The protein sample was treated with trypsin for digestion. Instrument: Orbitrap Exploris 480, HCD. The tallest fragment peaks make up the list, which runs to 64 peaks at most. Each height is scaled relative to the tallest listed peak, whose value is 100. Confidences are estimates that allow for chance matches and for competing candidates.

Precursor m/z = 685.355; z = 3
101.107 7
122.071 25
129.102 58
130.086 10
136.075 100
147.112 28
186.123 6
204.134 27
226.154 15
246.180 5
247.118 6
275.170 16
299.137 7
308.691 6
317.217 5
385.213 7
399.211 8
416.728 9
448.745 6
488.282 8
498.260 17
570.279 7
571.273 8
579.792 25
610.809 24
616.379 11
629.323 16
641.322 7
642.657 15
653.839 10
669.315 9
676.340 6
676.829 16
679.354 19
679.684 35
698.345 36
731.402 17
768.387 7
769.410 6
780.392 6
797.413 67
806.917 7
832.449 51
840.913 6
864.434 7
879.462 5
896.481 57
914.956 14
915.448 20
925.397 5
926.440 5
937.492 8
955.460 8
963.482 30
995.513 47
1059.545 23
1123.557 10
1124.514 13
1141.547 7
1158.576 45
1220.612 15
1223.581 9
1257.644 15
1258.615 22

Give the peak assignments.
101.107 (a1), 129.102 (y1-H2O), 130.086 (y1-NH3), 136.075 (imm(Y)), 147.112 (y1), 186.123 (y2-H2O), 204.134 (y2), 226.154 (b2), 275.170 (y3), 308.691 (y6^2), 399.211 (b9^2), 416.728 (y8^2), 448.745 (b10^2), 488.282 (y5), 498.260 (y9^2), 571.273 (y10-NH3^2), 579.792 (y10^2), 616.379 (y6), 629.323 (y11^2), 641.322 (b7), 642.657 (y19^3), 679.354 (precursor-H2O^3), 679.684 (precursor-NH3^3), 698.345 (b8), 731.402 (y7), 780.392 (b9-NH3), 797.413 (b9), 806.917 (y16^2), 832.449 (y8), 840.913 (b16^2), 864.434 (y17^2), 879.462 (b10-NH3), 896.481 (b10), 914.956 (y18^2), 963.482 (y19^2), 995.513 (y9), 1059.545 (b11), 1141.547 (y10-NH3), 1158.576 (y10), 1257.644 (y11)

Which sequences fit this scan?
{"KPTDGAAGVVYYTDKNVAGK": "near certain"}